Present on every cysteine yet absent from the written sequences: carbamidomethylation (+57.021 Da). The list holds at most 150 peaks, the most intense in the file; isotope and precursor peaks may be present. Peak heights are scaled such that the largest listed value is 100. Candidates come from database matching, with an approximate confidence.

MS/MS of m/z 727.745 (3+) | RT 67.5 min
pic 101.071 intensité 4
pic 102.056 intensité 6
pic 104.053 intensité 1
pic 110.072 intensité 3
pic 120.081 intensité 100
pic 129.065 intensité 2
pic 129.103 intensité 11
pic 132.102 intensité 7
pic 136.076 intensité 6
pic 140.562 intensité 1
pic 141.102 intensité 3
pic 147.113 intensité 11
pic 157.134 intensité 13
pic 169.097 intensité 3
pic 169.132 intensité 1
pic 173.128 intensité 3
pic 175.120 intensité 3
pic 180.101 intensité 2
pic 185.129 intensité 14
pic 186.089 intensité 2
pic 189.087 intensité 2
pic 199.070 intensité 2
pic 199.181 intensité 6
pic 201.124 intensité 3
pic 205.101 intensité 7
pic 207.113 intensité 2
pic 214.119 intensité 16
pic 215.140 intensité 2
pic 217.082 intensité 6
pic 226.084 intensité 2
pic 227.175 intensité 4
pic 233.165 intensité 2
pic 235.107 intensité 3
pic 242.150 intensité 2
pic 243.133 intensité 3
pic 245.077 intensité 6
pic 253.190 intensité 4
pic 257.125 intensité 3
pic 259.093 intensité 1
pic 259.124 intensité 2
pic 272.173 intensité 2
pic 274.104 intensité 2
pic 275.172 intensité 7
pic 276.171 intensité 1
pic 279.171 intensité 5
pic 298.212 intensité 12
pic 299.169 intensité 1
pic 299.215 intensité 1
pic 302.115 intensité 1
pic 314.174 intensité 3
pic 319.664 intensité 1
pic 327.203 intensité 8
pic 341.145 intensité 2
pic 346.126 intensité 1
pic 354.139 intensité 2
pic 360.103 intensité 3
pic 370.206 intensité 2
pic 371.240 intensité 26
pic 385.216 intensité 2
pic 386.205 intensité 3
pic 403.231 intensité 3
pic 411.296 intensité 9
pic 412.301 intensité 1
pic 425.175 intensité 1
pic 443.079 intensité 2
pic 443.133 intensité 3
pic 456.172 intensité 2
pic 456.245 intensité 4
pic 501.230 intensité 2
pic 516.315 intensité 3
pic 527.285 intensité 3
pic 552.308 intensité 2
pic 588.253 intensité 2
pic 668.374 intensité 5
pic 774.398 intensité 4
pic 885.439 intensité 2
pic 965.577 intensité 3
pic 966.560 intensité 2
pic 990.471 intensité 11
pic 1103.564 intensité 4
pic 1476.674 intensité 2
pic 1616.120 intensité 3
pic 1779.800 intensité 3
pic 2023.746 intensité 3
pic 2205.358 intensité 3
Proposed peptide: ALILLQQNAILSEEELQGAK
Posterior probability: 0.99
Formula: C96H165N25O32
Calculated monoisotopic mass: 2180.2052 Da
Intensity explained: 30%
Backbone bonds with an ion: 11 of 19
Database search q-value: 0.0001
Residues the ladder does not order: A1-L2, L5-A9, S12-E13, G18-A19
Peak identities: 101.071 imm(Q), 102.056 imm(E), 129.103 y1-18, 147.113 y1, 157.134 a2, 185.129 b2, 201.124 y2-17, 257.125 internal-QGA, 275.172 y3, 298.212 b3, 299.169 internal-NAI, 299.215 b3 iso1, 314.174 y6-18^2+, 346.126 internal-SEE, 386.205 y4-17, 403.231 y4, 411.296 b4, 412.301 b4 iso1, 516.315 y5, 774.398 y7, 885.439 y8-18, 965.577 b9, 990.471 y9, 1103.564 y10

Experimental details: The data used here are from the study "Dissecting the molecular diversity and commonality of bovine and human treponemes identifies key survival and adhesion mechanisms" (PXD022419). Sample details: material: cell pellet. Digestion was done with trypsin. For these measurements the instrument was Q Exactive.